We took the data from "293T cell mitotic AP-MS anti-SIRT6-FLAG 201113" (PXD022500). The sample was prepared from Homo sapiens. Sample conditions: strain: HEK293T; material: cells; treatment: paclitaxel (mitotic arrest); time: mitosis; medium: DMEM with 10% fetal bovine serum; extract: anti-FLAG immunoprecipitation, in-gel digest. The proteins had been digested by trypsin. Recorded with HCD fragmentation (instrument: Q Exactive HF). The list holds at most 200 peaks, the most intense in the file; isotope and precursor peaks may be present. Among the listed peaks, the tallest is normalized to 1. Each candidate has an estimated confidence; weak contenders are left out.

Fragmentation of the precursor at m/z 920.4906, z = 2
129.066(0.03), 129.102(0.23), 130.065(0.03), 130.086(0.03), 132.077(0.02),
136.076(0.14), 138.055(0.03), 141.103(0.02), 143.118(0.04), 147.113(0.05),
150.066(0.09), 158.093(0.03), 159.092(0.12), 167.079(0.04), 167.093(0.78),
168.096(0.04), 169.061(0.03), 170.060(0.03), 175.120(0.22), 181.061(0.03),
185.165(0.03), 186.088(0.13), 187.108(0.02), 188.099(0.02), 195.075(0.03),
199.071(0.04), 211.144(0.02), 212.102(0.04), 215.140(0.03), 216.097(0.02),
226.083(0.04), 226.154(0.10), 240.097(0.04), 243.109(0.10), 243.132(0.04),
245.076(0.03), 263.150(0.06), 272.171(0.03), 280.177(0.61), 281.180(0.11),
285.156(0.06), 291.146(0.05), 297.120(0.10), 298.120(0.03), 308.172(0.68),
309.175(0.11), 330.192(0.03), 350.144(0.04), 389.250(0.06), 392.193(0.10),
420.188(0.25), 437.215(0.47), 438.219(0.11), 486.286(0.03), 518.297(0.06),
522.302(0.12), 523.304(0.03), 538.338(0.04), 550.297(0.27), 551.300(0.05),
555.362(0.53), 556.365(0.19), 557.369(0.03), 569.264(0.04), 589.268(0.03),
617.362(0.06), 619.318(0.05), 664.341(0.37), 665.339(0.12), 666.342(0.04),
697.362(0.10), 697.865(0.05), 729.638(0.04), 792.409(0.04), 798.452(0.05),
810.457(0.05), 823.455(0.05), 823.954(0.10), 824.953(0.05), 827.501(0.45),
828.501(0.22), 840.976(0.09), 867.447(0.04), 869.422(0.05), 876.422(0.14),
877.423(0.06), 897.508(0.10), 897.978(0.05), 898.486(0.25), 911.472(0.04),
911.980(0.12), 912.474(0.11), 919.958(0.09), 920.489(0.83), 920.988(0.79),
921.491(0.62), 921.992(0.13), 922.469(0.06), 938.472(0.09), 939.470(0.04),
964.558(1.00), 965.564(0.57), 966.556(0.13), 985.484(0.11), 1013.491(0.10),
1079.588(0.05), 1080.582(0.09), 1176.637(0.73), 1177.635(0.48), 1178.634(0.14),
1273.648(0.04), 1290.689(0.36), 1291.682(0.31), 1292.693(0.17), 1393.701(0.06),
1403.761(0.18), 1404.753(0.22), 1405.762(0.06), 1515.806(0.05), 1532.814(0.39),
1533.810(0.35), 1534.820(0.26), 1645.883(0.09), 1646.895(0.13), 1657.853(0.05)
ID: [+57.0215]-HLEINPDHPIVETLR
Estimated probability: 0.55
Runners-up: H[+57.0215]LEINPDHPIVETLR (0.35)
Too few site-determining ions to place the modification firmly.
Protein match: Heat shock protein HSP 90-beta (HSP90AB1, P08238); Protein's organism: Homo sapiens; Precursor neutral mass: 1838.967 Da
Identified fragments (first sequence):
158.093 → y1-NH3
167.093 → a1
168.096 → a1 iso1
175.120 → y1
211.144 → int(PI)
212.102 → int(NP)
215.140 → int(TL)
243.132 → int(LE)
280.177 → a2
281.180 → a2 iso1
308.172 → b2
309.175 → b2 iso1
350.144 → int(PDH)
389.250 → y3
437.215 → b3
438.219 → b3 iso1
518.297 → y4
522.302 → a4
523.304 → a4 iso1
550.297 → b4
551.300 → b4 iso1
617.362 → y5
664.341 → b5
665.339 → b5 iso1
666.342 → b5 iso2
823.455 → y14++
827.501 → y7
828.501 → y7 iso1
876.422 → b7
877.423 → b7 iso1
911.472 → parent-H2O++
911.980 → parent-NH3++
912.474 → parent-NH3++ iso1
920.489 → parent++
920.988 → parent++ iso1
921.491 → parent++ iso2
921.992 → parent++ iso3
964.558 → y8
965.564 → y8 iso1
985.484 → a8
1013.491 → b8
1079.588 → y9
1176.637 → y10
1177.635 → y10 iso1
1178.634 → y10 iso2
1273.648 → y11-NH3
1290.689 → y11
1291.682 → y11 iso1
1292.693 → y11 iso2
1403.761 → y12
1404.753 → y12 iso1
1405.762 → y12 iso2
1532.814 → y13
1533.810 → y13 iso1
1534.820 → y13 iso2
1645.883 → y14
1646.895 → y14 iso1